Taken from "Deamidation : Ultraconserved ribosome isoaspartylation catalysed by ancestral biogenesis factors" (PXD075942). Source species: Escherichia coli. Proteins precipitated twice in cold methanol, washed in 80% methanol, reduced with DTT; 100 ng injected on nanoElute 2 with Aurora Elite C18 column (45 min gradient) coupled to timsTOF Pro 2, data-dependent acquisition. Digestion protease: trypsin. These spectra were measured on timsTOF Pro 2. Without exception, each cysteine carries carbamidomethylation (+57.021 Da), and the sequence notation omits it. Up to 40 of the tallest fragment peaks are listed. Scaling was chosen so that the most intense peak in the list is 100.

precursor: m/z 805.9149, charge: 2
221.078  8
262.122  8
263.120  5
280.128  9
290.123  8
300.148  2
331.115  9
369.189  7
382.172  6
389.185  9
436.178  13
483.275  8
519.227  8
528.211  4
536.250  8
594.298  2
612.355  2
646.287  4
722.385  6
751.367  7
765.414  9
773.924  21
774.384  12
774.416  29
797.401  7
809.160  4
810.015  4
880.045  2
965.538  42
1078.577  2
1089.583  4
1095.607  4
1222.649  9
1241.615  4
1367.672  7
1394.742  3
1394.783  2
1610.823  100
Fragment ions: 965.538: y9; 483.275: y9 2+; 1222.649: y11 +EQ; 389.185: b4; 646.287: b6 +EQ; 1367.672: b13; 262.122: a3; 797.401: precursor-NH3 2+; 1610.823: precursor
Top hit: M[Oxidation]AAVEQPEKPAAQPK
P(correct): 55%
Also possible: none in contention